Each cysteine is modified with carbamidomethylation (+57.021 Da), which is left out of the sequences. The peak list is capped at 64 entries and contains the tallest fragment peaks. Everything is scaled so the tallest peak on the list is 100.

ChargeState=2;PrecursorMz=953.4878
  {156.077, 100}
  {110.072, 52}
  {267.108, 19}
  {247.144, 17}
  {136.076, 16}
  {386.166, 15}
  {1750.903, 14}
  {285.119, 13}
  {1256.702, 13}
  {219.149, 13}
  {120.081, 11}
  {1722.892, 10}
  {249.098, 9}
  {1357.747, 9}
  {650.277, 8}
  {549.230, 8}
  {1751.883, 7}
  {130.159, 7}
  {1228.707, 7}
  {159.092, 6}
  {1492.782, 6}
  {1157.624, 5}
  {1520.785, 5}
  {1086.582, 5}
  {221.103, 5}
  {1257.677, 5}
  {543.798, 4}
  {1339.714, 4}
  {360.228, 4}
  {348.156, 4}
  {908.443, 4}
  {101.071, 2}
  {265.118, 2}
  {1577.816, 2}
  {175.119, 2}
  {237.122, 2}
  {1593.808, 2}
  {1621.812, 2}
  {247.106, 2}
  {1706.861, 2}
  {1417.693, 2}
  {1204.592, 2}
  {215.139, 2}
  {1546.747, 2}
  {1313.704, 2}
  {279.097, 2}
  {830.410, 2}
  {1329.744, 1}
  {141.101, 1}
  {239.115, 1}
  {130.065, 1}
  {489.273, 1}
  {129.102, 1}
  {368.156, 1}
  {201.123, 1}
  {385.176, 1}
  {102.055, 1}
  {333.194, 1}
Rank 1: VFLENVIRDAVTYTEH (confidence 99%)
Modifications: none | Intensity explained: 79% | Bond coverage: 11 of 15 | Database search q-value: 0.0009 | Protein match: Histone H4 (H4C1, P62805) | Protein positions: 61-76 | Neutral mass: 1904.961 Da | Peptide ends: one end was not made by the enzyme | Order not fixed by the main ion series: V1-F2, N5-V6, I7-D9
Explained peaks: 102.055 (E immonium), 110.072 (H immonium), 120.081 (F immonium), 136.076 (Y immonium), 156.077 (y1), 201.123 (internal-VT), 219.149 (a2), 237.122 (internal-TY-CO), 247.106 (internal-TY-H2O), 247.144 (b2), 265.118 (internal-TY), 267.108 (y2-H2O), 285.119 (y2), 360.228 (b3), 368.156 (y3-H2O), 386.166 (y3), 489.273 (b4), 543.798 (b9++), 549.230 (y4), 650.277 (y5), 1157.624 (b10), 1204.592 (y10), 1228.707 (a11), 1256.702 (b11), 1329.744 (a12), 1357.747 (b12), 1417.693 (y12), 1546.747 (y13), 1722.892 (a15), 1750.903 (b15)

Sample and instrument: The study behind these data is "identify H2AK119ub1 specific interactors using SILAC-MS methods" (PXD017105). Sample from Homo sapiens. The sample: strain: HEK293T; material: nuclear extract pull-down; extract: mononucleosome pull-down, in-gel digest; bait: H2AK119ub1 mononucleosome and unmodified H2A mononucleosome mixed. The peptides result from digestion with trypsin. MS instrument: Q Exactive | fragmentation: HCD.